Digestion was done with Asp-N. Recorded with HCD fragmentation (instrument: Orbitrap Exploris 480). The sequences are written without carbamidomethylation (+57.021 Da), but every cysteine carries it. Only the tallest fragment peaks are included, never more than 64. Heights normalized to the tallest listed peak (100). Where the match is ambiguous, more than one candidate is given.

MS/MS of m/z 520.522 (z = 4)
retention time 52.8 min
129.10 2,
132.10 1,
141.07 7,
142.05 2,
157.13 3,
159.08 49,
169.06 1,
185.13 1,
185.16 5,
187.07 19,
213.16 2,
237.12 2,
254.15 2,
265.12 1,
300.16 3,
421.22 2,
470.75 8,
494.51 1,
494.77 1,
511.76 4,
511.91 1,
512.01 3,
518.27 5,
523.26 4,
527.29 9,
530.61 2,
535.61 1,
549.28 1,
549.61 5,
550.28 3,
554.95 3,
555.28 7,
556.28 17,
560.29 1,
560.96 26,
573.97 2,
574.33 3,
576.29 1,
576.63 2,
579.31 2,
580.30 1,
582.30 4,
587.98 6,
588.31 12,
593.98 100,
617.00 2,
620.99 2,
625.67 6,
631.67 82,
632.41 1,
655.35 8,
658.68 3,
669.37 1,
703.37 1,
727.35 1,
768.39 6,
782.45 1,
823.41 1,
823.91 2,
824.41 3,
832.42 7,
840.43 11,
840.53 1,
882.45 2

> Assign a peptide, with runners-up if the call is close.
* DALVQGLRDRDHENRATI, high, 99%

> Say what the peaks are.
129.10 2 unknown,
132.10 1 y1,
141.07 7 unknown,
142.05 2 unknown,
157.13 3 internal-AL-CO,
159.08 49 a2,
169.06 1 b2-H2O,
185.13 1 internal-AL,
185.16 5 internal-LV-CO,
187.07 19 b2,
213.16 2 internal-LV,
237.12 2 unknown,
254.15 2 unknown,
265.12 1 unknown,
300.16 3 b3,
421.22 2 unknown,
470.75 8 unknown,
494.51 1 unknown,
494.77 1 unknown,
511.76 4 unknown,
511.91 1 unknown,
512.01 3 unknown,
518.27 5 y13 3+,
523.26 4 unknown,
527.29 9 unknown,
530.61 2 unknown,
535.61 1 unknown,
549.28 1 unknown,
549.61 5 unknown,
550.28 3 unknown,
554.95 3 unknown,
555.28 7 unknown,
556.28 17 y9 2+,
560.29 1 unknown,
560.96 26 y14 3+,
573.97 2 unknown,
574.33 3 y5,
576.29 1 unknown,
576.63 2 unknown,
579.31 2 unknown,
580.30 1 unknown,
582.30 4 unknown,
587.98 6 unknown,
588.31 12 unknown,
593.98 100 y15 3+,
617.00 2 unknown,
620.99 2 unknown,
625.67 6 unknown,
631.67 82 y16 3+,
632.41 1 unknown,
655.35 8 y17 3+,
658.68 3 unknown,
669.37 1 unknown,
703.37 1 y6,
727.35 1 unknown,
768.39 6 y13-NH3 2+,
782.45 1 unknown,
823.41 1 y7-NH3,
823.91 2 unknown,
824.41 3 unknown,
832.42 7 y14-NH3 2+,
840.43 11 y7,
840.53 1 unknown,
882.45 2 unknown